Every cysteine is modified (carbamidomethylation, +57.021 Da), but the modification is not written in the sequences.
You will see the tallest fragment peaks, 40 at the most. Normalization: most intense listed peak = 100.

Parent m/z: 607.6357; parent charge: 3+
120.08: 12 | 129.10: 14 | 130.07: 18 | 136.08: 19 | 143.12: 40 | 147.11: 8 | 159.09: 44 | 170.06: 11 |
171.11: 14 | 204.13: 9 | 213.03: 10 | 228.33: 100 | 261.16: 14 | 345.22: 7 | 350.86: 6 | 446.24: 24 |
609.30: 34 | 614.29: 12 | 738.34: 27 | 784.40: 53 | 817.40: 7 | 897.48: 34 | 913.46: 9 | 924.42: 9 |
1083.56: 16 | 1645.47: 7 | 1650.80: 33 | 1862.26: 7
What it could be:
1. AVNDRLDIWEYGQGGK (0.99)
Calculated mass: 1819.8853 Da
Precursor error: -0.0 ppm
Share of listed intensity explained: 67%
Backbone bonds with an ion: 9 of 15
Assignments:
120.08: 12 (none) | 129.10: 14 (y1-H2O) | 130.07: 18 (none) | 136.08: 19 (Imm-Y) | 143.12: 40 (a2) | 147.11: 8 (y1) | 159.09: 44 (Imm-W) | 170.06: 11 (none) |
171.11: 14 (b2) | 204.13: 9 (y2) | 213.03: 10 (none) | 228.33: 100 (none) | 261.16: 14 (y3) | 345.22: 7 (none) | 350.86: 6 (none) | 446.24: 24 (y5) |
609.30: 34 (y6) | 614.29: 12 (none) | 738.34: 27 (y7) | 784.40: 53 (b7) | 817.40: 7 (y14-NH3^2+) | 897.48: 34 (b8) | 913.46: 9 (none) | 924.42: 9 (y8) |
1083.56: 16 (b9) | 1645.47: 7 (none) | 1650.80: 33 (y14) | 1862.26: 7 (none)

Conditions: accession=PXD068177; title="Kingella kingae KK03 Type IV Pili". The sample was prepared from Kingella kingae PYKK081. Sample conditions: strain: KK03; genotype: wild type; material: purified type IV pili; medium: chocolate agar. The proteins underwent trypsin digestion. Instrument = Orbitrap Exploris 480.